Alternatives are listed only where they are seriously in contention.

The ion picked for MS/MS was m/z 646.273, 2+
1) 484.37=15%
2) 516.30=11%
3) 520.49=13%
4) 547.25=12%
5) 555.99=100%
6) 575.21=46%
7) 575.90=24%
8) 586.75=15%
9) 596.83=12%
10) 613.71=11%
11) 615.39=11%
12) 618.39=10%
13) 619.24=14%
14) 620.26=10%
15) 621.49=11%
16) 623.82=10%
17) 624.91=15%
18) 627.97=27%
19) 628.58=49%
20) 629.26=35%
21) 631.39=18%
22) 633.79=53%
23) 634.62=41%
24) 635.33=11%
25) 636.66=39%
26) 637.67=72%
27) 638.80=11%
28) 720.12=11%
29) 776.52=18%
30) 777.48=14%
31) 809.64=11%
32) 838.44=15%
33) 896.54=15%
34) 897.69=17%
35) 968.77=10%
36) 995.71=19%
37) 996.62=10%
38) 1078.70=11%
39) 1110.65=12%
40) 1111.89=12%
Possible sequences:
1) AAAGGGMGGHDLDY, 0.90
Mods: none; Formula: C53H78N16O20S; Theoretical neutral mass: 1290.5299 Da; Bonds covered: 5 of 13; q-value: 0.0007; Neutral mass: 1290.531 Da; Order not shown by the fragments: G4-M7, G8-L12
Matched peaks: y7 at 776.52; y11 at 1078.70; y12(2+) at 575.21; b7 at 516.30; b12 at 995.71; b13 at 1110.65; b13(2+) at 555.99; parent-18(2+) at 637.67; b12+i at 996.62

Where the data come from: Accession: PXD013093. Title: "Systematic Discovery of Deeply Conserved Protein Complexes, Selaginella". The material is from Selaginella moellendorffii. Peptides were produced with trypsin as the protease. Tandem mass spectra were obtained on Orbitrap Fusion Lumos. MS2 resolution: low (0.5 m/z tolerance).